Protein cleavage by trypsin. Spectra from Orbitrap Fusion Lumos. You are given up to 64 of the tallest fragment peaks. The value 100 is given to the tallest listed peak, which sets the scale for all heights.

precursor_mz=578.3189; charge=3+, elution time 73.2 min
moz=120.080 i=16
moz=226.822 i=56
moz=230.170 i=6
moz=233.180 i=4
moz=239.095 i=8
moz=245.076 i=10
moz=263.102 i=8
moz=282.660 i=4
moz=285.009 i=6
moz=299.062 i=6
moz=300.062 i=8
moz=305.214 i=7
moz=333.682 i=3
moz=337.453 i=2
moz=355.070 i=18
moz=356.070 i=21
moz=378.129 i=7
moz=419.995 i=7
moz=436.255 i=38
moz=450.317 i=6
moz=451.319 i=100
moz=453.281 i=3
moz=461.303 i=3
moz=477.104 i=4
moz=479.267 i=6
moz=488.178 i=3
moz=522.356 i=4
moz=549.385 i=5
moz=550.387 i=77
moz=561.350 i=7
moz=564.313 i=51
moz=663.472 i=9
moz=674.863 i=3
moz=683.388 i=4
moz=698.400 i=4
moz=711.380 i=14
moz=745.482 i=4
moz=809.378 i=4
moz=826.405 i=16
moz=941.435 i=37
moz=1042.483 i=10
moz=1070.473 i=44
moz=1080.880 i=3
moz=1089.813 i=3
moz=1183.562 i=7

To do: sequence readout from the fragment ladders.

Precursor record: m/z 578.3189 | charge 3+ | neutral mass 1731.935 Da.

In the y series, reading runs from the C-terminus and begins at water plus a proton (19.018):
y1 451.319: +432.301 = K(+304.21)
y2 550.387: +99.068 = V
y3 663.472: +113.085 = L/I
From the final y ion to the full peptide (MH+): 1069.47 = a gap that this step does not resolve

b series from the N-terminal end, starting value H+ (1.007):
b1 436.255: +435.248 = M with the terminal +304.21
b2 564.313: +128.058 = Q
b3 711.380: +147.067 = F
b4 826.405: +115.025 = D
b5 941.435: +115.030 = D
b6 1070.473: +129.038 = E
b7 1183.562: +113.089 = L/I
(MH+ - H2O) less the final b ion: 531.37 = a gap (could be K(+304.21) + V, in either order)

Matched peptide: (+304.21)-MQFDDELVK(+304.21). Calculated mass: 1731.936 Da. The mass differences alone cannot distinguish L from I.

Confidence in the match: very high
Explained peaks: 451.319 y1, 550.387 y2, 663.472 y3, 436.255 b1, 564.313 b2, 711.380 b3, 826.405 b4, 941.435 b5, 1070.473 b6, 1183.562 b7, 809.378 b4-NH3, 683.388 a3, 1042.483 a6, 245.076 int. DE, 263.102 int. FD, 378.129 int. FDD, 120.080 Imm-F, 305.214 tag ion